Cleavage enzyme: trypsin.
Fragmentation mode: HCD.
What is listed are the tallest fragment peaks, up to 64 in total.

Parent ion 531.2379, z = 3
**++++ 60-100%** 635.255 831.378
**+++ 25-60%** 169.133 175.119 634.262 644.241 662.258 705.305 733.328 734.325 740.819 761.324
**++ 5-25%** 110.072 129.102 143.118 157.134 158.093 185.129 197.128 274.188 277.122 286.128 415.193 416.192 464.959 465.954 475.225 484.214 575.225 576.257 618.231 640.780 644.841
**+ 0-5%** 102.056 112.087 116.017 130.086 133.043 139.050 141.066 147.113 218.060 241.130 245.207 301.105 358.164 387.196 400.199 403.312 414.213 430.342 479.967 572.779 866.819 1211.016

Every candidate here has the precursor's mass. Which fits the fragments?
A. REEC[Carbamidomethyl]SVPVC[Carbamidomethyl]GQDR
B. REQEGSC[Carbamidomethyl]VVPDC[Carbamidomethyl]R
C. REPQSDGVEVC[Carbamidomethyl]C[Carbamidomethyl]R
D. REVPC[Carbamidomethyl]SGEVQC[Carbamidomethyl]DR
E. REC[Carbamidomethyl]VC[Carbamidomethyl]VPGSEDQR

A

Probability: 0.99
Assigned peaks: 102.056 = immonium E, 112.087 = immonium R-NH3, 133.043 = immonium C(cam), 158.093 = y1-NH3, 169.133 = int(VP-CO), 175.119 = y1, 197.128 = int(VP), 218.060 = int(C[Carbamidomethyl]G), 387.196 = a3, 415.193 = b3, 416.192 = y7++, 475.225 = y4, 575.225 = b4, 618.231 = y5-NH3, 634.262 = a5, 635.255 = y5, 644.241 = b5-H2O, 662.258 = b5, 733.328 = a6, 734.325 = y6, 761.324 = b6, 831.378 = y7